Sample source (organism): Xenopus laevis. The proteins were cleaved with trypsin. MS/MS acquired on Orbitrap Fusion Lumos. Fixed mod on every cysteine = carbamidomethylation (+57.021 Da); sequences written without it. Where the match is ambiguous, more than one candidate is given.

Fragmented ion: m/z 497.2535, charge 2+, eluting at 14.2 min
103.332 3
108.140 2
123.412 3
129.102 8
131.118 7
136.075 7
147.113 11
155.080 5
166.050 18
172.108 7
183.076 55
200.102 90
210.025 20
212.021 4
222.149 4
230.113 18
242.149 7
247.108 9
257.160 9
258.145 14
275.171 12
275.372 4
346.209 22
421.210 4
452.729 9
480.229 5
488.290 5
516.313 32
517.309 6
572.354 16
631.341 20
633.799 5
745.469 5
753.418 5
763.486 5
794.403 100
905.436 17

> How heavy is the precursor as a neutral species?
Taking the proton mass 1.00728 off the m/z and then multiplying by 2 gives 992.492 Da.

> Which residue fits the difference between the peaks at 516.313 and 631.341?
Taking the difference yields 115.028, in agreement with aspartate (D), residue mass 115.027.

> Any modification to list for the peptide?
No, nothing to report.

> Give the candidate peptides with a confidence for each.
AQYDGLAQK
Est. probability: 0.99

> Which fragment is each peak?
y1-H2O+ = 129.102, imm(Y) = 136.075, y1+ = 147.113, a2+ = 172.108, b2-NH3+ = 183.076, b2+ = 200.102, int GLA = 242.149, y2-H2O+ = 257.160, y2-NH3+ = 258.145, y2+ = 275.171, y3+ = 346.209, y8-H2O++ = 452.729, y5+ = 516.313, y6+ = 631.341, y7+ = 794.403, y8-NH3+ = 905.436

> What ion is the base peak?
m/z 794.403 corresponds to y7+, i.e. the last 7 residues (YDGLAQK), charge 1+.

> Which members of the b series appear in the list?
b2.

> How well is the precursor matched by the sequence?
The m/z should be 497.2536 in theory, so the error is -0.3 ppm.